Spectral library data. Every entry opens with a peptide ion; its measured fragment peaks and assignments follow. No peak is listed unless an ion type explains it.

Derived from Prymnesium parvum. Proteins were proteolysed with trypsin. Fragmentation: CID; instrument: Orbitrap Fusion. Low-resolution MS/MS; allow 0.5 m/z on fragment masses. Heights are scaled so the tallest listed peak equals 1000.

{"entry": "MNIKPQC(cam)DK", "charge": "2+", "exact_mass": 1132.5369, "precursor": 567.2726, "peakList": [[228.04, 20, "b(2)-H2O+"], [229.11, 28, "b(2)-NH3+"], [246.11, 496, "b(2)+"], [262.11, 23, "y(2)+"], [331.18, 47, "a(3)+"], [359.22, 284, "b(3)+"], [360.18, 37, "b(3)+ iso1"], [422.07, 35, "y(3)+"], [470.23, 50, "b(4)-NH3+"], [487.20, 31, "b(4)+"], [550.20, 98, "y(4)+"], [558.33, 178, "precursor-H2O++"], [629.27, 43, "y(5)-H2O+"], [647.29, 1000, "y(5)+"], [648.33, 234, "y(5)+ iso1"], [757.37, 22, "y(6)-H2O+"], [775.36, 228, "y(6)+"], [888.41, 113, "y(7)+"], [987.43, 109, "b(8)+"], [988.43, 60, "b(8)+ iso1"], [1002.63, 34, "y(8)+"]]}
Chance of being right: 99%

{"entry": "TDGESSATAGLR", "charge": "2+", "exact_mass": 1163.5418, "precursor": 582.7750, "peakList": [[175.09, 89, "y(1)+"], [217.07, 217, "b(2)+"], [274.16, 150, "b(3)+"], [345.28, 285, "y(3)+"], [375.14, 69, "a(4)+"], [385.15, 126, "b(4)-H2O+"], [403.16, 409, "b(4)+"], [404.13, 140, "b(4)+ iso1"], [416.34, 228, "y(4)+"], [472.19, 118, "b(5)-H2O+"], [490.24, 137, "b(5)+"], [517.32, 283, "y(5)+"], [574.25, 1000, "precursor-H2O++"], [588.33, 181, "y(6)+"], [620.32, 91, "a(7)+"], [675.43, 242, "y(7)+"], [762.50, 317, "y(8)+"], [849.44, 89, "a(10)+"]]}
Chance of being right: 99%

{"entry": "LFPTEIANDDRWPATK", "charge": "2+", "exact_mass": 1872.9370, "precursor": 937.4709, "peakList": [[416.23, 107, "y(4)+"], [588.20, 133, "b(5)+"], [683.34, 169, "b(6)-H2O+"], [758.37, 223, "y(6)+"], [807.47, 1000, "y(14)++"], [873.44, 268, "y(7)+"], [928.45, 394, "precursor-H2O++"], [971.43, 279, "y(8)-NH3+"], [988.56, 106, "y(8)+"], [1102.48, 121, "y(9)+"], [1116.52, 130, "b(10)+"], [1173.54, 353, "y(10)+"], [1286.64, 192, "y(11)+"], [1458.75, 415, "b(12)+"]]}
Chance of being right: 99%